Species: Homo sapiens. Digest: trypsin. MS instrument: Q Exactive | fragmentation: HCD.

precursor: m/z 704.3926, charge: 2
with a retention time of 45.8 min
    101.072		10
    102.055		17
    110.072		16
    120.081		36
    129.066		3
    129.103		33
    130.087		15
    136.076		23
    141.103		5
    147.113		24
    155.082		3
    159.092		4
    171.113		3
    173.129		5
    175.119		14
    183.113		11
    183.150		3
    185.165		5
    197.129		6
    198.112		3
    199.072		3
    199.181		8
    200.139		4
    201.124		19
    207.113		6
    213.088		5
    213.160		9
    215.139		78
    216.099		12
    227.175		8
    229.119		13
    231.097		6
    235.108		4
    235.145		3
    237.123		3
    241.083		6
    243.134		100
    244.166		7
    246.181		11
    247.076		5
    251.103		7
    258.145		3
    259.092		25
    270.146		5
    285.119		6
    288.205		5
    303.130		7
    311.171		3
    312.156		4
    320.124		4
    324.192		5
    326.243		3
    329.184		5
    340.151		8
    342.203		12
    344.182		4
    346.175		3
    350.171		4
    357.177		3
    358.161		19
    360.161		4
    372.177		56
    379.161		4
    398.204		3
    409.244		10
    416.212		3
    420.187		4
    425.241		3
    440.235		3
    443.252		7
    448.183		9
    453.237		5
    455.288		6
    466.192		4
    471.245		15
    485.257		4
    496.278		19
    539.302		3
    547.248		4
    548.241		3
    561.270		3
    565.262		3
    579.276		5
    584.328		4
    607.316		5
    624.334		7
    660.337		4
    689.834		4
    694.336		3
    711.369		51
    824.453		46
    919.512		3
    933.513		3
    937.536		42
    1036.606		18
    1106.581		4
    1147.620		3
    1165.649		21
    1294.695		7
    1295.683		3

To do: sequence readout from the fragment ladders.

The precursor is at m/z 704.3926, its charge is 2+, and its neutral mass is 1406.771 Da.

Take water plus a proton (19.018) as the start and read the y series from the C-terminus:
y1 147.113: +128.095 = K
y2 246.181: +99.068 = V
y3 409.244: +163.063 = Y
y4 496.278: +87.034 = S
y5 624.334: +128.056 = Q
y6 711.369: +87.035 = S
y7 824.453: +113.084 = L/I
y8 937.536: +113.083 = L/I
y9 1036.606: +99.070 = V
y10 1165.649: +129.043 = E
y11 1294.695: +129.046 = E
Intact peptide (MH+) less the final y ion: 113.08 = L/I

b ladder as read from the N-terminus, with a proton (1.007) as the base:
b2 243.134: +242.127 = tentatively E + L/I, or K + N, order unknown
b3 372.177: +129.043 = E
b4 471.245: +99.068 = V
b5 584.328: +113.083 = L/I

The matching sequence is IEEVLLSQSYVK, which has a calculated mass of 1406.766 Da. Note that the steps do not separate L from I.

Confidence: 0.99
Ion assignments:
b2: 243.13
a2: 215.14
b3: 372.18
y6: 711.37
y7: 824.45
y8: 937.54
y1-H2O: 129.10
EE internal: 259.09
y1: 147.11
imm(Y): 136.08
y10: 1165.65
LS internal: 201.12
EEV internal: 358.16
y4: 496.28
y9: 1036.61
imm(E): 102.06
y1-NH3: 130.09
b4: 471.25
EV internal: 229.12
SQ internal: 216.10
EVL internal: 342.20
LS-H2O internal: 183.11
y2: 246.18
y3: 409.24
imm(Q): 101.07
VL internal: 213.16
LL-CO internal: 199.18
LL internal: 227.18
EEV-H2O internal: 340.15
y5: 624.33
SY internal: 251.10
y11: 1294.70
SQS internal: 303.13
a4: 443.25
EVLL internal: 455.29
SQS-H2O internal: 285.12
EE-CO internal: 231.10
EE-H2O internal: 241.08
b4-H2O: 453.24
VL-CO internal: 185.17
EVL-H2O internal: 324.19
LS-CO internal: 173.13
LSQ internal: 329.18
QSY internal: 379.16
SQSY internal: 466.19
SYV internal: 350.17
b5: 584.33
a3: 344.18
VLL internal: 326.24
LSQ-H2O internal: 311.17
y6-NH3: 694.34
LSQS internal: 416.21